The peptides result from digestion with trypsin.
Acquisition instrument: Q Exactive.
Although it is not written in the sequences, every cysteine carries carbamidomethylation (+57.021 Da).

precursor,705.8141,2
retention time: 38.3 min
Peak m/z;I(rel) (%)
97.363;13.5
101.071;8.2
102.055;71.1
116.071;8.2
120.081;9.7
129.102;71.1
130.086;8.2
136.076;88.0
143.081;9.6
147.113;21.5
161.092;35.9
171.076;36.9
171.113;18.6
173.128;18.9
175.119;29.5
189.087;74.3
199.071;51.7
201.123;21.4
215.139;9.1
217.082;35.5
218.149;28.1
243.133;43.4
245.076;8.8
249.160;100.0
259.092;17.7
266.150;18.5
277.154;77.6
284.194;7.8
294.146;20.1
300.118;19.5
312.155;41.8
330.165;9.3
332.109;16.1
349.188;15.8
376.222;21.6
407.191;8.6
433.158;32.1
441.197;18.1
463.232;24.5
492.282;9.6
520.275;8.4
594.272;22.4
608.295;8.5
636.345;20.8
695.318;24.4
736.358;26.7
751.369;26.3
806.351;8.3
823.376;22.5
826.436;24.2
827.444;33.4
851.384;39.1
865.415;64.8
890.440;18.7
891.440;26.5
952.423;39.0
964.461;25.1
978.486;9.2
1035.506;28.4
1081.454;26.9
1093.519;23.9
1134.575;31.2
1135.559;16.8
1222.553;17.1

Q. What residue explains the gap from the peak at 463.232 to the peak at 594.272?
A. The spacing comes out at 131.040. That corresponds to methionine (M), residue mass 131.040.

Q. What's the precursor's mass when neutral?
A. Neutral mass: 1409.614 Da; formula: (m/z − 1.00728) × 2.

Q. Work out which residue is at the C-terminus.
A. Lysine, i.e. K.

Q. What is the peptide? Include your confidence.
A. ESLEEQTMNMAK
Confidence: confident, 99%
Other candidates: none found

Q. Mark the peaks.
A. a2 189.09 | a1 102.06 | y1-H2O 129.10 | b2-H2O 199.07 | b3-H2O 312.16 | y8 952.42 | b2 217.08 | y2 218.15 | y9 1081.45 | y4 463.23 | y6 695.32 | y7 823.38 | y5 594.27 | y1 147.11 | y2-NH3 201.12 | b4-H2O 441.20 | y3 349.19 | b3 330.17 | y7-NH3 806.35 | imm(Q) 101.07 | y1-NH3 130.09
Further peaks fit a co-eluting peptide: YIVALDQGTTSSR/2 at m/z 705.86, with y1 175.12 | b2 277.15 | b3 376.22 | y6 608.30 | y7 736.36 | y8 851.38 | y9 964.46 | y10 1035.51 | y11 1134.58